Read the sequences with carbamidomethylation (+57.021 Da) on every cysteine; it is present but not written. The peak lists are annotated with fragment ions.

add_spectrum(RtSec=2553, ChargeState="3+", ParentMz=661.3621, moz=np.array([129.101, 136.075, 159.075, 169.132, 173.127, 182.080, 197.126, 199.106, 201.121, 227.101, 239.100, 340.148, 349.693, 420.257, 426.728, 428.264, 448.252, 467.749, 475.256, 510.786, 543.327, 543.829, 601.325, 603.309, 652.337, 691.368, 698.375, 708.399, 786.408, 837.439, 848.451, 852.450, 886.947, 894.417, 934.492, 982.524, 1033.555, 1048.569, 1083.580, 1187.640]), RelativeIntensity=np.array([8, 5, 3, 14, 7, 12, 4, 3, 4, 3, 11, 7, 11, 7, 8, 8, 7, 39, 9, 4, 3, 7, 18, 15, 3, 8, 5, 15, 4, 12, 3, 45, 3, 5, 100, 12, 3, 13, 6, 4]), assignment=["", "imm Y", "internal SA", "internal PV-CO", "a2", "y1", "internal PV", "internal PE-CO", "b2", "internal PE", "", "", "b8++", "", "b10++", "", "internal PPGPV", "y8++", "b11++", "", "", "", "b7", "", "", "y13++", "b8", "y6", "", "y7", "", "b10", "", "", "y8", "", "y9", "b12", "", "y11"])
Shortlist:
#1 SLGKGSAPPGPVPEGSIRIY (prob. 99%)
Elemental formula: C89H144N24O27
Calculated mass: 1981.0633 Da
Precursor mass error: +0.6 ppm
Explained intensity: 77%
Cleavages seen: 10 of 19
From protein: Glutathione S-transferase omega-1 (GSTO1, P78417)
Protein's organism: Homo sapiens
Measured neutral mass: 1981.064 Da
Residues the ladder does not order: S1-L2, G3-A7, G15-I19

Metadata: Source species: Homo sapiens. Fragmented by HCD.